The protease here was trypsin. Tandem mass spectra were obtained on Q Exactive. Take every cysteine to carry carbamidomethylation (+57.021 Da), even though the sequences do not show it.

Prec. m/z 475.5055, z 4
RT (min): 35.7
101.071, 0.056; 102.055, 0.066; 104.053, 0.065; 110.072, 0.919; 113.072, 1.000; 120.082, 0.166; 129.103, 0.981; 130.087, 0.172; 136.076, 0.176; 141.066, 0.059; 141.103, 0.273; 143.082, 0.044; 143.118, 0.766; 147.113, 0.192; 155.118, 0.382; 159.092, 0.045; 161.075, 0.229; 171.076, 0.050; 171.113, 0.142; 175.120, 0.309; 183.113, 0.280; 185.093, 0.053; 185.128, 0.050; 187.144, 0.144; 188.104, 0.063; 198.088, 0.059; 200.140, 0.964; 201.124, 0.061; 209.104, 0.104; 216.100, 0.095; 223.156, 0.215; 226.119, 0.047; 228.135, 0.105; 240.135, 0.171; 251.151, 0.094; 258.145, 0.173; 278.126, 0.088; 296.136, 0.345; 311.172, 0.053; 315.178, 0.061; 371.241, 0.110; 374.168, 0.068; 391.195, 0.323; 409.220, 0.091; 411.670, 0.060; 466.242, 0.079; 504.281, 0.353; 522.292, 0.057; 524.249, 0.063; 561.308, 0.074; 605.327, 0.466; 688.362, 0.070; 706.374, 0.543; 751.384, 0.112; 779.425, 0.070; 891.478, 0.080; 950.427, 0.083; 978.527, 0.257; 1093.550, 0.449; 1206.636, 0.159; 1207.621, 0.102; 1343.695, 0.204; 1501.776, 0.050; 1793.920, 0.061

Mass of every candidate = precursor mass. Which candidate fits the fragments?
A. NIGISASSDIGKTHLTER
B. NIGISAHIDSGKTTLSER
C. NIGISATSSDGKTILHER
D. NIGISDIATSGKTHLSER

B
Matched b and y ions: 5 for A, 12 for B, 5 for C and 6 for D.

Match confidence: 0.99
Labelled peaks: 175.120 is y1, 391.195 is y3, 504.281 is y4, 605.327 is y5, 706.374 is y6, 978.527 is y9, 1093.550 is y10, 1206.636 is y11, 1343.695 is y12, 1501.776 is y14, 751.384 is y14^2, 228.135 is b2, 374.168 is y3-17, 688.362 is y6-18, 409.220 is y7-17^2, 200.140 is a2, 143.118 is internal IG-28, 171.113 is internal IG, 183.113 is internal IS-18, 201.124 is internal IS, 209.104 is internal AH, 223.156 is internal HI-28, 240.135 is internal GIS-18, 251.151 is internal HI, 258.145 is internal GIS, 278.126 is internal SAH-18, 296.136 is internal SAH, 102.055 is imm E, 110.072 is imm H